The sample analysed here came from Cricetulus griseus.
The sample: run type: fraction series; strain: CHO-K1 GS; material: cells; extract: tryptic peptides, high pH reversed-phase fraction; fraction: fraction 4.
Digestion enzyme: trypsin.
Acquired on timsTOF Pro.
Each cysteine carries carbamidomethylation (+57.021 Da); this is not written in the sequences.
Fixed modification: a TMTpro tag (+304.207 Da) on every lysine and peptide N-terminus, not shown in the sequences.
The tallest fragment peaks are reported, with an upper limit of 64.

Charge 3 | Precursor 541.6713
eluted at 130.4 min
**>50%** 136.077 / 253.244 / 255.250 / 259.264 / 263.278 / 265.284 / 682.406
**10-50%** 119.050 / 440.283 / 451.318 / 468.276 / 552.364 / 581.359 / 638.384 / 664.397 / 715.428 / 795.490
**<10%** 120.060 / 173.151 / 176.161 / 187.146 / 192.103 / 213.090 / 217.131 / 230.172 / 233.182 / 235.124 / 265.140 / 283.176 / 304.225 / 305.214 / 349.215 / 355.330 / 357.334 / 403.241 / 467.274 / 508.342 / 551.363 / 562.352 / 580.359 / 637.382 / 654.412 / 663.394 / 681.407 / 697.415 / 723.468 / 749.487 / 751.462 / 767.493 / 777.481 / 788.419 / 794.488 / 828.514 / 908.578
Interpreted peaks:
451.318	y1 +K
552.364	y2 +T
715.428	y3 +Y
828.514	y4 +I
468.276	b1 +Y
581.359	b2 +I
682.406	b3 +T
795.490	b4 +L
908.578	b5 +I
697.415	y3-H2O
349.215	y3-H2O²⁺
664.397	b3-H2O
777.481	b4-H2O
440.283	a1
654.412	a3
767.493	a4
136.077	imm(Y)
305.214	intact tag
Call: YITLIYTK
P(correct): 0.99
Modified residues: only the fixed ones
Elemental formula: C66[13C]14H129N11[15N]4O19
Monoisotopic mass: 1621.9940 Da
Mass error: -1.2 ppm
Matched intensity: 43%
Order not shown by the fragments: none